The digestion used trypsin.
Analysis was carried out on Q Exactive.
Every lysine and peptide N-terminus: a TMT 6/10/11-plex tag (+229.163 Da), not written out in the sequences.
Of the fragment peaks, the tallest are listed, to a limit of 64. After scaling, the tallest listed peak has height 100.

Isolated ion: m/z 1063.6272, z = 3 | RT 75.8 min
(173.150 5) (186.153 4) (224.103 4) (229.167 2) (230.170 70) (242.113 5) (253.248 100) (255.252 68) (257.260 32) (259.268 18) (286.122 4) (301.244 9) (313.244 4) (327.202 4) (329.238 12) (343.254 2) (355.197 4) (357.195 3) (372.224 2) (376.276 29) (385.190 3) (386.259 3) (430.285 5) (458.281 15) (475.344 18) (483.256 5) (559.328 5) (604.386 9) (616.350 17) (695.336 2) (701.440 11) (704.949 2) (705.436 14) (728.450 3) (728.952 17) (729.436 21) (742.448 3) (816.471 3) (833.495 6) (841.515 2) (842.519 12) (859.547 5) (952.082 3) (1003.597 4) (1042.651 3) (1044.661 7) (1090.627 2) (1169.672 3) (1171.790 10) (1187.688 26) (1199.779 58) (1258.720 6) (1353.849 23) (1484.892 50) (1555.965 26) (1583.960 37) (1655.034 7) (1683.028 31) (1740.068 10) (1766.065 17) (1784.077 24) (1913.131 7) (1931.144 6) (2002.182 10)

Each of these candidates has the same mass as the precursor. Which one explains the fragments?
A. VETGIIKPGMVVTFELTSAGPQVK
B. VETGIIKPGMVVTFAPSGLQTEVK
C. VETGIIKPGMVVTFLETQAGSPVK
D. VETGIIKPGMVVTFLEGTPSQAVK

VETGIIKPGMVVTFAPSGLQTEVK, candidate B. Matches (b and y ions) = 16 for A, 23 for B, 16 for C and 16 for D.

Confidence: 99%
Ion assignments:
  224.103 internal-PSG-H2O
  230.170 tag ion
  242.113 internal-PSG
  286.122 internal-PGM
  301.244 a1
  329.238 b1
  355.197 internal-PSGL
  376.276 y1
  385.190 internal-PGMV
  430.285 a2
  458.281 b2
  475.344 y2
  483.256 internal-PSGLQ
  559.328 b3
  604.386 y3
  616.350 b4
  701.440 a5
  705.436 y4
  729.436 b5
  816.471 y5-NH3
  833.495 y5
  842.519 b6
  1003.597 y7
  1090.627 y8
  1169.672 y9-H2O
  1171.790 a7
  1187.688 y9
  1199.779 b7
  1258.720 y10
  1353.849 b9
  1484.892 b10
  1555.965 a11
  1583.960 b11
  1655.034 a12
  1683.028 b12
  1766.065 b13-H2O
  1784.077 b13
  1913.131 b14-H2O
  1931.144 b14
  2002.182 b15